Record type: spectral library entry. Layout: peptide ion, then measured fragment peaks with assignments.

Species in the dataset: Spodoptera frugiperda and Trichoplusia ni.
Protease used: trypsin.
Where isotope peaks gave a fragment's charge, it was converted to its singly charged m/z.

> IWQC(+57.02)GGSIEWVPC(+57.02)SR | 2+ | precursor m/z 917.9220
1) 127.990 | 2%
2) 134.031 | 2%
3) 141.102 | 12%
4) 159.092 | 6% = imm(W)
5) 159.730 | 2%
6) 172.806 | 2%
7) 175.119 | 4% = y(1)
8) 177.217 | 2%
9) 178.210 | 8%
10) 244.201 | 2%
11) 272.176 | 11% = a(2)
12) 289.100 | 3%
13) 298.121 | 4%
14) 300.170 | 14% = b(2)
15) 315.151 | 2%
16) 324.798 | 3%
17) 519.235 | 100% = y(4)
18) 618.304 | 24% = y(5)
19) 759.341 | 4% = y(13)-H2O 2+
20) 804.378 | 15% = y(6)
21) 933.429 | 29% = y(7)
22) 935.455 | 4%
23) 1046.508 | 13% = y(8)
24) 1190.568 | 9% = y(10)
25) 1247.593 | 41% = y(11)
26) 1407.616 | 66% = y(12)
27) 1518.669 | 5% = y(13)-NH3
28) 1519.632 | 9%
29) 1535.681 | 9% = y(13)
30) 1723.766 | 4%
Confidence: confident

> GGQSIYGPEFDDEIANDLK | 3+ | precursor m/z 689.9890
1) 120.081 | 35% = imm(F)
2) 127.087 | 10% = internal GP-CO
3) 129.102 | 6% = y(1)-H2O
4) 136.076 | 31% = imm(Y)
5) 147.113 | 11% = y(1)
6) 155.081 | 11% = internal GP
7) 157.579 | 6%
8) 160.850 | 6%
9) 186.087 | 9% = internal GQ
10) 211.820 | 6%
11) 219.151 | 9%
12) 226.638 | 6%
13) 227.102 | 13% = internal PE
14) 243.108 | 8% = b(3)
15) 260.199 | 12% = y(2)
16) 284.126 | 12% = internal GPE
17) 301.114 | 25% = internal AND
18) 310.100 | 7%
19) 312.131 | 23% = b(4)-H2O
20) 327.440 | 7%
21) 330.142 | 25% = b(4)
22) 344.181 | 9%
23) 353.128 | 7%
24) 375.224 | 11% = y(3)
25) 415.220 | 10%
26) 416.219 | 23%
27) 470.211 | 9%
28) 487.257 | 13%
29) 489.268 | 25% = y(4)
30) 560.306 | 100% = y(5)
31) 673.383 | 41% = y(6)
32) 802.426 | 13% = y(7)
33) 827.476 | 13%
34) 883.407 | 10%
35) 905.402 | 9%
36) 917.457 | 26% = y(8)
37) 943.510 | 13%
38) 1032.489 | 62% = y(9)
39) 1179.553 | 42% = y(10)
40) 1308.611 | 9% = y(11)
41) 1405.648 | 19% = y(12)
42) 1949.981 | 8%
Confidence: confident